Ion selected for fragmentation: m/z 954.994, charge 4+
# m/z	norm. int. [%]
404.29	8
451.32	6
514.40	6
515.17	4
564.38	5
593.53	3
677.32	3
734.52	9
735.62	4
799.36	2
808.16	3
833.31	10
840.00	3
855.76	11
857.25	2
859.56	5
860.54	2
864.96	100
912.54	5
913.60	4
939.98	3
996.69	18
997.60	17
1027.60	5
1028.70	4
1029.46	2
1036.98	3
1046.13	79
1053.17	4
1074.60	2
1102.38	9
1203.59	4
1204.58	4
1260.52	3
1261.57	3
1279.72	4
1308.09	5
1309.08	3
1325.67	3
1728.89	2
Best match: [TMTpro]-VPMAGVGGTEGPEQLPAPC[Carbamidomethyl]PSQTGS[Phospho]PPVGLIK[TMTpro] (65%); alternatively [TMTpro]-VPMAGVGGTEGPEQLPAPC[Carbamidomethyl]PS[Phospho]QTGSPPVGLIK[TMTpro] (15%); alternatively [TMTpro]-VPMAGVGGTEGPEQLPAPC[Carbamidomethyl]PSQT[Phospho]GSPPVGLIK[TMTpro] (10%)
Localization is not certain.
Protein: Ataxin-2-like protein (Atxn2l, Q7TQH0)
Residues: 613-644
Species: Mus musculus
Marked peaks (first sequence):
y1 451.32
y2 564.38
y4 734.52
y7 1027.60
y7++ 514.40
y13++ 833.31
y18++ 1102.38
b1 404.29
b6 859.56
b9 1074.60
b10 1203.59
b11 1260.52
y17-H3PO4++ 996.69
y18-H3PO4++ 1053.17
b6 M+1 860.54
y7 M+1 1028.70
b11 M+1 1261.57

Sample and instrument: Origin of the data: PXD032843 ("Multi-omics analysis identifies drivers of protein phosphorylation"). Biological source: Mus musculus. Experimental condition: strain: Collaborative Cross strains (mixed in multiplex); material: kidney; treatment: fasted 6 hours; extract: Fe-NTA phosphopeptide enrichment; multiplexed samples: male and female mice of 58 Collaborative Cross strains plus pooled reference. Digestion protease: trypsin. Fragmentation mode: CID. Fragment m/z values are accurate only to about 0.5.